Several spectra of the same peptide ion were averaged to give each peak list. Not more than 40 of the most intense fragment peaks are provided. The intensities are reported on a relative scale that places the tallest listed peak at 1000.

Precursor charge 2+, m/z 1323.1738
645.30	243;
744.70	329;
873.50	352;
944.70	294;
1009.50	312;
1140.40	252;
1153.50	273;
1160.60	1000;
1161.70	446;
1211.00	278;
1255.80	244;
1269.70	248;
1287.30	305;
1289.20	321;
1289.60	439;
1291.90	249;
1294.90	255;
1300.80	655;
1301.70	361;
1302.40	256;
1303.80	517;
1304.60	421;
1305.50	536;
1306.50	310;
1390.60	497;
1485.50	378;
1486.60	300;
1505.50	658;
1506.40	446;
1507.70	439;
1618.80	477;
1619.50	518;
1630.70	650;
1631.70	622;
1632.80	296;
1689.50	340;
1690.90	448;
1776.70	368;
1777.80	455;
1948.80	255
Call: ILLLDEATSALDTESEAEVQAALDK (prob. 99%)
Modifications: none
Share of listed intensity explained: 50%
Cleavages seen: 12 of 24
Protein: Phosphatidylcholine translocator ABCB4 (Abcb4, Q08201)
Location: 550-574
Organism: Rattus norvegicus
Fragment ions:
645.30,y6
873.50,y8
944.70,y9
1009.50,b10-H2O
1140.40,b11
1153.50,y22++
1160.60,y11
1161.70,y11 iso1
1255.80,b12
1289.60,y12
1390.60,y13
1485.50,b14
1486.60,b14 iso1
1505.50,y14
1506.40,y14 iso1
1618.80,y15
1689.50,y16
1776.70,y17
1777.80,y17 iso1
1948.80,y19

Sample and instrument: The biological source of the sample is Rattus norvegicus. These are CID spectra. Fragment masses are of low resolution, good to about 0.5 m/z.